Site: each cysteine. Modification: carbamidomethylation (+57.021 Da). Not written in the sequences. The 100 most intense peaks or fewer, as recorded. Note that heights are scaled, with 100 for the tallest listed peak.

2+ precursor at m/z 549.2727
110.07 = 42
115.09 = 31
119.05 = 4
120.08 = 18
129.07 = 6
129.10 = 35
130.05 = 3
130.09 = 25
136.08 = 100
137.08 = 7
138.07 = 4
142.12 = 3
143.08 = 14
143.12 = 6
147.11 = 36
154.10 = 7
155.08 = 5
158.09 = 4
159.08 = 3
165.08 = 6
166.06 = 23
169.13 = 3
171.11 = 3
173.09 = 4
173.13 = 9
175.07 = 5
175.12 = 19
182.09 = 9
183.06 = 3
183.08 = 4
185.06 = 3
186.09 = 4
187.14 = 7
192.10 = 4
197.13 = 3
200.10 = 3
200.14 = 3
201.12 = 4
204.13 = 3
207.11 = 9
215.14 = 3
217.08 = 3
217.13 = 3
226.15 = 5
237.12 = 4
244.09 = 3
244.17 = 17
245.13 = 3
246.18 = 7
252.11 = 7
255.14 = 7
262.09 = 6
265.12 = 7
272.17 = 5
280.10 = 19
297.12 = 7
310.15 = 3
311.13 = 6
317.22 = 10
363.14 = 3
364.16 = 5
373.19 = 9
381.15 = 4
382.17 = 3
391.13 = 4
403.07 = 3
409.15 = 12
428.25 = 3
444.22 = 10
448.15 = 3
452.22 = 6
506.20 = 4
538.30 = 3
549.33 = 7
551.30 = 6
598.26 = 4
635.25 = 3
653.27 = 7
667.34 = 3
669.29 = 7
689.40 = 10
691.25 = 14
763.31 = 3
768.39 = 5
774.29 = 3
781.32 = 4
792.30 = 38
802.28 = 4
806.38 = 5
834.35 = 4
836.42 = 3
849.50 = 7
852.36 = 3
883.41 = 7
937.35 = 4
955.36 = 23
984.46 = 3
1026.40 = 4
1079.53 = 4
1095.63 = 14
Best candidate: (fo)-HNEPFQAVK
Probability: 90%
PTMs: formylation on the N-terminus | Chemical formula: C49H72N14O15 | Monoisotopic mass: 1096.5302 Da | Matched intensity: 36% | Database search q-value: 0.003 | Order not fixed by the main ion series: none
Identified fragments: 110.07 is imm(H), 120.08 is imm(F), 129.10 is y1-H2O, 130.09 is y1-NH3, 138.07 is a1, 147.11 is y1, 166.06 is b1, 246.18 is y2, 252.11 is a2, 262.09 is b2-H2O, 280.10 is b2, 317.22 is y3, 373.19 is internal-PFQ, 381.15 is a3, 391.13 is b3-H2O, 409.15 is b3, 428.25 is y4-NH3, 444.22 is internal-PFQA, 506.20 is b4, 635.25 is b5-H2O, 653.27 is b5, 689.40 is y6, 763.31 is b6-H2O, 781.32 is b6, 834.35 is b7-H2O, 852.36 is b7

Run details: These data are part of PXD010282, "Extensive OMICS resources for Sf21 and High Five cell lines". The study covers Spodoptera frugiperda and Trichoplusia ni. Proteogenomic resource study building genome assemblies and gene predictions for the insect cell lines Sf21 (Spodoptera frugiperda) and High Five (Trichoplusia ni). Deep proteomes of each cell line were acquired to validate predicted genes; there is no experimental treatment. Experimental condition: strain: Sf21; material: cells; extract: tryptic peptides, high pH reversed-phase prefractionated; method: MaxQuant Andromeda peak list, HCD FTMS. Protein digestion was performed with trypsin. Fragments with a clear isotope pattern were recalculated as singly charged ions.